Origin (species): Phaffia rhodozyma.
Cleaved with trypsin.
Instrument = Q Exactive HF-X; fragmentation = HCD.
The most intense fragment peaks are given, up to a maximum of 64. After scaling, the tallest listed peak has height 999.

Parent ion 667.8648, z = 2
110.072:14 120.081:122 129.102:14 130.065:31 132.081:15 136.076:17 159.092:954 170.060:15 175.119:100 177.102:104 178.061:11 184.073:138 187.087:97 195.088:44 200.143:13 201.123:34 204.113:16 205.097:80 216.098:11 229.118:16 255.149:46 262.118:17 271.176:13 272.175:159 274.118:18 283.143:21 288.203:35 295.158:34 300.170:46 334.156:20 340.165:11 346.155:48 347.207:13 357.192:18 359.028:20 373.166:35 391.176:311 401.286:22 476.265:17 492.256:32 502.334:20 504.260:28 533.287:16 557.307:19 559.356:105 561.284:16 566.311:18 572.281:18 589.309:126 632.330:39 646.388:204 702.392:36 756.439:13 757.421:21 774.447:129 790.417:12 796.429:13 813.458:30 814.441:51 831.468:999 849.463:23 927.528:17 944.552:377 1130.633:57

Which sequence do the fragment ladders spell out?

The 2+ precursor ion, m/z 667.8648, has neutral mass 1333.715 Da.

y ladder, read from the C-terminal end, beginning with water plus a proton (19.018):
y1 175.119: +156.101 = R
y2 288.203: +113.084 = L/I
y3 401.286: +113.083 = L/I
y4 502.334: +101.048 = T
y5 559.356: +57.022 = G
y6 646.388: +87.032 = S
y7 774.447: +128.059 = Q
y8 831.468: +57.021 = G
y9 944.552: +113.084 = L/I
y10 1130.633: +186.081 = W
The gap from the last y ion to the whole peptide (MH+) is 204.09, which corresponds to a gap that fits F + G (order open)

The b ladder begins at 1.007 (a proton) and is read from the N-terminus:
b2 205.097: +204.090 = a gap that fits F + G (order open)
b3 391.176: +186.079 = W
b4 504.260: +113.084 = L/I
b5 561.284: +57.024 = G

Combined: <204.090>WLGQSGTLLR. These steps give only the mass of each gap. I and L are not distinguished.

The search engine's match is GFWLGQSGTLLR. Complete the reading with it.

Gap 204.090 -> GF (204.090)
Calculated mass 1333.714 Da; observed 1333.715 Da.

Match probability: 99%
Peak assignments:
175.119	y1
288.203	y2
401.286	y3
502.334	y4
559.356	y5
646.388	y6
774.447	y7
831.468	y8
944.552	y9
1130.633	y10
205.097	b2
391.176	b3
504.260	b4
561.284	b5
271.176	y2-NH3
756.439	y7-H2O
757.421	y7-NH3
813.458	y8-H2O
814.441	y8-NH3
927.528	y9-NH3
557.307	y10-NH3 2+
187.087	b2-H2O
373.166	b3-H2O
177.102	a2
476.265	a4
533.287	a5
216.098	int QS
272.175	int WL-CO
300.170	int WL
334.156	int FW
357.192	int WLG
120.081	imm. F
159.092	imm. W
Probable second peptide in the scan: GHPSLIQGFNTFLPPGYR (3+, m/z 667.68): b2 195.088, b5 492.256, y5 589.309, y6 702.392, b8 790.417, y7 849.463